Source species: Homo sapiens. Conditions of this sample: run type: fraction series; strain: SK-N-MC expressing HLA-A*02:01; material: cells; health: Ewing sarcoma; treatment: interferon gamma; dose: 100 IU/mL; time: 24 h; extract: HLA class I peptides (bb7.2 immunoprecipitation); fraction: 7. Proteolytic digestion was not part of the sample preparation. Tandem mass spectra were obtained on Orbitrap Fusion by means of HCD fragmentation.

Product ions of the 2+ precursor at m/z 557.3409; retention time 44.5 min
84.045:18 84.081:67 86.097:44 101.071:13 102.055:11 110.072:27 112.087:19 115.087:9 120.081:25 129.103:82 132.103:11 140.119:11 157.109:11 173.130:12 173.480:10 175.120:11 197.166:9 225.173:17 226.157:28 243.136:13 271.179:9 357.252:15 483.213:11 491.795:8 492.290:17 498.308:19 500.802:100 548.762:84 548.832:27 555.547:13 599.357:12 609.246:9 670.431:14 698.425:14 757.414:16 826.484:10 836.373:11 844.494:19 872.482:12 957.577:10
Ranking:
1. RLVETVQRL: near certain, 99%
Formula: C48H88N16O14
Calculated monoisotopic mass: 1112.6666 Da
Share of listed intensity explained: 29%
Bonds covered: 7 of 8
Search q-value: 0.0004
Observed mass: 1112.667 Da
Order not fixed by the main ion series: V3-E4
Assignments: Imm-E-H2O 84.05, Imm-L/I 86.10, Imm-Q 101.07, Imm-E 102.06, Imm-R-NH3 112.09, y1 132.10, y2-NH3 271.18, b8²⁺ 491.80, b4 498.31, p-NH3²⁺ 548.83, b5 599.36, a6 670.43, b6 698.43, b7 826.48, y7 844.49, y8 957.58